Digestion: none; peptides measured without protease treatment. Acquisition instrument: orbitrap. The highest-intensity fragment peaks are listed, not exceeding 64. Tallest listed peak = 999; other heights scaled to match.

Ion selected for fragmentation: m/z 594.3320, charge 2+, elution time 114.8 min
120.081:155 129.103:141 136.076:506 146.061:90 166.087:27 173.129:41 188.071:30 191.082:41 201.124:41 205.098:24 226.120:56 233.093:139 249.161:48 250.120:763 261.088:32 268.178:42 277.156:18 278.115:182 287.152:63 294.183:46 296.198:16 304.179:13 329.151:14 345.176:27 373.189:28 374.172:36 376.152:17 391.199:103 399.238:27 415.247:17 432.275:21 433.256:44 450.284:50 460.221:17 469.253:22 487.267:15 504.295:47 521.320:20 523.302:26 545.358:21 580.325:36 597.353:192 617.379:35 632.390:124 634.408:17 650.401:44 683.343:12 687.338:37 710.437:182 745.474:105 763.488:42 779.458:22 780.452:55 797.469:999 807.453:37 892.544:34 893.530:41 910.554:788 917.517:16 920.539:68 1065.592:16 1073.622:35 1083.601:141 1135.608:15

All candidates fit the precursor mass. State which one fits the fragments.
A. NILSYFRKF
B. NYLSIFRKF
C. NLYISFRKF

B

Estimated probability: 99%
Labelled peaks: F immonium 120.081, Y immonium 136.076, y1 166.087, LS-CO internal 173.129, LS internal 201.124, a2 250.120, b2-NH3 261.088, y2-NH3 277.156, b2 278.115, y2 294.183, FR internal 304.179, b3-H2O 373.189, b3-NH3 374.172, b3 391.199, y6^2 399.238, y3-H2O 432.275, y3-NH3 433.256, y3 450.284, b4-H2O 460.221, SIFR internal 504.295, IFRK internal 545.358, y4-NH3 580.325, y4 597.353, y5 710.437, y6-H2O 779.458, y6 797.469, y7-H2O 892.544, y7-NH3 893.530, y7 910.554, y8 1073.622